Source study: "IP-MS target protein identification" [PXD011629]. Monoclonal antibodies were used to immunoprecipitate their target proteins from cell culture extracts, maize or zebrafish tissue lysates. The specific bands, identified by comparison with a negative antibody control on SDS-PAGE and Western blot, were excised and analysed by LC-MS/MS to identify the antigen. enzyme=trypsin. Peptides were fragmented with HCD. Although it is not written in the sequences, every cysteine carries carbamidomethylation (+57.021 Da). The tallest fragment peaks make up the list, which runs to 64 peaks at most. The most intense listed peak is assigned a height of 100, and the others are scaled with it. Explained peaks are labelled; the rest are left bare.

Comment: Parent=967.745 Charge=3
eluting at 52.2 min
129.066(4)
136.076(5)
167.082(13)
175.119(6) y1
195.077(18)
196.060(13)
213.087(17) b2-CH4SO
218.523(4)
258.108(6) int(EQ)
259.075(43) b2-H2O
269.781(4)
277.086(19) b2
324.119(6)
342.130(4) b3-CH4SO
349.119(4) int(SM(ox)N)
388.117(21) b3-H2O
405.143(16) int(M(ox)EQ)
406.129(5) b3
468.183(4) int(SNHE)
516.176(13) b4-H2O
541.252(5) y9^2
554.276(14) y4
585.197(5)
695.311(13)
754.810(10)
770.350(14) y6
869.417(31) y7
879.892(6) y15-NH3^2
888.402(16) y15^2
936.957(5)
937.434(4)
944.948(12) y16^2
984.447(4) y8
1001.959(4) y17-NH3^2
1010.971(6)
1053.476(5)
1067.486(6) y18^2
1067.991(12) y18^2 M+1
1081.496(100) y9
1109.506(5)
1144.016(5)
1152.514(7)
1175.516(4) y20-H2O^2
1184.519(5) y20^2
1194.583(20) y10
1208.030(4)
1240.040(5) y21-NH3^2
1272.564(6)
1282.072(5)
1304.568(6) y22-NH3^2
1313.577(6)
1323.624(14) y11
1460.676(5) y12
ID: EM(ox)EQSM(ox)NMLNSNHELPDVSEFMTR
Posterior probability: 0.90
Lower-ranked matches: EM(ox)EQSMNM(ox)LNSNHELPDVSEFMTR (0.05)
Modified residues: oxidation on M2 and oxidation on M6
Formula: C117H185N33O45S4
Share of listed intensity explained: 74%
Backbone bonds with an ion: 15 of 23
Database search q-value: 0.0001
Protein: Endoplasmic reticulum membrane protein complex subunit 7 (EMC7, Q9NPA0)
Position in protein: 193-216
Neutral mass: 2900.213 Da
Residues the ladder does not order: E1-M2, S5-M6, N7-M8, N10-N12, S19-E20, F21-T23